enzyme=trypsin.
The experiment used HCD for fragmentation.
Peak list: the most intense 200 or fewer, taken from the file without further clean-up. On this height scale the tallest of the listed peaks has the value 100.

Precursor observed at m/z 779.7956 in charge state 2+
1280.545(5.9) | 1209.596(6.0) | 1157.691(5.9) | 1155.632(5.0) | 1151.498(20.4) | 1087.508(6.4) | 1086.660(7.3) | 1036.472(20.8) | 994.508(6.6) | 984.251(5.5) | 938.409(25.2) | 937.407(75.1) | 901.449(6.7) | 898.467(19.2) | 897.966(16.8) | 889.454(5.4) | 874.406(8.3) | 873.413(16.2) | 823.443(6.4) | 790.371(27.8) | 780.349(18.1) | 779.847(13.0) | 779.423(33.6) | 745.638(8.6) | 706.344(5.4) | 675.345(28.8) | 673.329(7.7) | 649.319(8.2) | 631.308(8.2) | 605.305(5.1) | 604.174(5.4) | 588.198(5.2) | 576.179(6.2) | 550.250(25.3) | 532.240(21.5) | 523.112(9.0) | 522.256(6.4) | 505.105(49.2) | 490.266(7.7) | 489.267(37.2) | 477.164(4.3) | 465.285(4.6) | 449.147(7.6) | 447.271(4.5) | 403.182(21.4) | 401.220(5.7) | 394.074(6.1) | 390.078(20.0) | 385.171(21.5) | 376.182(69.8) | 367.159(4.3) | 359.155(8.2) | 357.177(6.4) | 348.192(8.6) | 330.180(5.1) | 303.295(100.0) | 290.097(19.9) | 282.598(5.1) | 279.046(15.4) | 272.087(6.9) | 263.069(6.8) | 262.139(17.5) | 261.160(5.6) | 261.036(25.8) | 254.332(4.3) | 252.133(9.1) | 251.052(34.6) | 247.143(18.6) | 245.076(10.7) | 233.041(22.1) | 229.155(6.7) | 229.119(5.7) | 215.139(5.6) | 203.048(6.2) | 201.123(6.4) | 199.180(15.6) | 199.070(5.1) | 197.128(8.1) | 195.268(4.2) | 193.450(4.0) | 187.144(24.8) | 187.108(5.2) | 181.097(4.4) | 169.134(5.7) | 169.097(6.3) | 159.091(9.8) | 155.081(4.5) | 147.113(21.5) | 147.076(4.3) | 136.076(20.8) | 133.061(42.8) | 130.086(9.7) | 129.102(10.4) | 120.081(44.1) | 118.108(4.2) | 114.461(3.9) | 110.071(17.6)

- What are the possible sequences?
  EC(mmts)EDVM(ox)DWINDK
How sure: 0.99

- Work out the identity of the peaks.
  y7 = 937.407, y3 = 376.182, b4-H2O = 505.105, y4 = 489.267, a2 = 251.052, y5 = 675.345, y6 = 790.371, b2-H2O = 261.036, y7 iso1 = 938.409, y1 = 147.113, y8 = 1036.472, y9 = 1151.498, b3-H2O = 390.078, y2 = 262.139, y7-CH4SO = 873.413, b2 = 279.046, y1-H2O = 129.102, immonium W = 159.091, y1-NH3 = 130.086, b4 = 523.112, y3-NH3 = 359.155, y4 iso1 = 490.266, internal M(ox)DW = 449.147, y9-CH4SO = 1087.508, internal C(mmts)ED = 394.074, y10 = 1280.545, b5-H2O = 604.174, internal DVM(ox)D = 477.164

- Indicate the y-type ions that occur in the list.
  y1, y2, y3, y4, y5, y6, y7, y8, y9 and y10.

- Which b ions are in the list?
  b2 and b4.

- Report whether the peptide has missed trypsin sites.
  No missed cleavages.

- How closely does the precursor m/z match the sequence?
  Since the calculated m/z is 779.7966, the error works out to -1.2 ppm.